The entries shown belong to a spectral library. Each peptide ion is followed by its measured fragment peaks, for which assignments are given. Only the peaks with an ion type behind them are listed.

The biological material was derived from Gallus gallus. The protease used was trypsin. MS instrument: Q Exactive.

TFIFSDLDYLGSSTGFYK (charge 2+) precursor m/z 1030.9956
BEGIN PEAKS
249.123 (1.000) b2
221.128 (0.681) a2
846.394 (0.586) y8
120.081 (0.346) immonium F
1552.717 (0.310) y14
1237.570 (0.298) y11
362.208 (0.279) b3
959.482 (0.268) y9
1122.548 (0.241) y10
1699.778 (0.234) y15
310.181 (0.188) y2
1350.660 (0.167) y12
129.102 (0.162) y1-H2O
1465.680 (0.146) y13
136.076 (0.141) immonium Y
789.375 (0.137) y7
615.311 (0.124) y5
702.347 (0.124) y6
514.268 (0.116) y4
147.113 (0.096) y1
431.178 (0.051) int SDLD
END PEAKS
Match probability: 99%

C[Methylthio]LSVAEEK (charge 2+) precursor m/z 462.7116
BEGIN PEAKS
235.093 (1.000) a2
662.336 (0.492) y6
476.235 (0.277) y4
258.144 (0.260) y2-H2O
276.155 (0.197) y2
387.188 (0.175) y3-H2O
129.101 (0.159) y1-H2O
147.111 (0.139) y1
263.089 (0.108) b2
575.307 (0.104) y5
122.010 (0.087) a1
130.084 (0.076) y1-NH3
405.198 (0.067) y3
330.132 (0.060) int AEE
775.419 (0.029) y7
END PEAKS
Match probability: 99%